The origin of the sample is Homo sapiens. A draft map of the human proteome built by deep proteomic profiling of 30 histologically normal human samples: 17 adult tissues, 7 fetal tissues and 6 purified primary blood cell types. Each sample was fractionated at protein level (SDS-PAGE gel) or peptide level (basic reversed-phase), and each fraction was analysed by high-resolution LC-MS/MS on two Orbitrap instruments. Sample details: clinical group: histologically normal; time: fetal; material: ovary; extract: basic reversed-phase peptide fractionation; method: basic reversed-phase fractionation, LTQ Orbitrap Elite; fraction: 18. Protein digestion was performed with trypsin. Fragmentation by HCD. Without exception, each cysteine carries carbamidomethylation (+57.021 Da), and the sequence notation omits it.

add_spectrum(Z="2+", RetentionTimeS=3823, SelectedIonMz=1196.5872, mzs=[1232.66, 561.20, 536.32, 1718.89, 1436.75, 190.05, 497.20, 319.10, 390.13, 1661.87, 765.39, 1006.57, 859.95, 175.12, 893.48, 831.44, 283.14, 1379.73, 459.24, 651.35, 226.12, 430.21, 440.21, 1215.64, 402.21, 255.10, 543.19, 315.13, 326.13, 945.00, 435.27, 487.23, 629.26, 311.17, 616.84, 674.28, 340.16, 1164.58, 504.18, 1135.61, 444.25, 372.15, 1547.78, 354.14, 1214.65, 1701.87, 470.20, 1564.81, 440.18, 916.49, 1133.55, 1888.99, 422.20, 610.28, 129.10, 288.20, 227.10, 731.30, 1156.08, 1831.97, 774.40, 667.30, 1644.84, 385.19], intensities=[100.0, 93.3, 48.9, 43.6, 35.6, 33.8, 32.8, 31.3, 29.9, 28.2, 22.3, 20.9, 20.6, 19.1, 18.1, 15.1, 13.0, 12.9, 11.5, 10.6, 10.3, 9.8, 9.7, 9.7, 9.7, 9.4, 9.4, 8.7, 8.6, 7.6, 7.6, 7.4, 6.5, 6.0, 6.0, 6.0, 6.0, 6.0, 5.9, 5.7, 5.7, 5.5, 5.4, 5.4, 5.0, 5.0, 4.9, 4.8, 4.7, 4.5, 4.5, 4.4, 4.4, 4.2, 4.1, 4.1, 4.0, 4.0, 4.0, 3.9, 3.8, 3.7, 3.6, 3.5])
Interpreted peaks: y10 = 1232.66, b5 = 561.20, y4 = 536.32, y15 = 1718.89, y12 = 1436.75, b1 = 190.05, b5-CH4SO = 497.20, b2 = 319.10, b3 = 390.13, y14 = 1661.87, y6 = 765.39, y8 = 1006.57, y15²⁺ = 859.95, y1 = 175.12, y7 = 893.48, y14²⁺ = 831.44, int GPQ = 283.14, y11 = 1379.73, y5 = 651.35, int PQ = 226.12, int PQGF = 430.21, y10-NH3 = 1215.64, b2-CH4SO = 255.10, b5-H2O = 543.19, int EAN = 315.13, b3-CH4SO = 326.13, y17²⁺ = 945.00, y3 = 435.27, y10²⁺ = 616.84, b6 = 674.28, int GPQG = 340.16, precursor-CH4SO²⁺ = 1164.58, b4 = 504.18, y9 = 1135.61, int EANG = 372.15, y13-NH3 = 1547.78, y10-H2O = 1214.65, y15-NH3 = 1701.87, y13 = 1564.81, b4-CH4SO = 440.18, y16²⁺ = 916.49, y17 = 1888.99, b6-CH4SO = 610.28, y2 = 288.20, int PE = 227.10, b7 = 731.30, y16 = 1831.97, y13-NH3²⁺ = 774.40, b7-CH4SO = 667.30, y14-NH3 = 1644.84
Matches:
  [+42.0106]-M[+15.9949]EANGLGPQGFPELKNDTFLR	firm
Error: +2.9 ppm
Cleavages seen: 20 of 20
From protein: Uroporphyrinogen decarboxylase (UROD, P06132)
Residues: 1-21
Taxon: Homo sapiens
Neutral mass: 2391.160 Da
Residues the ladder does not order: none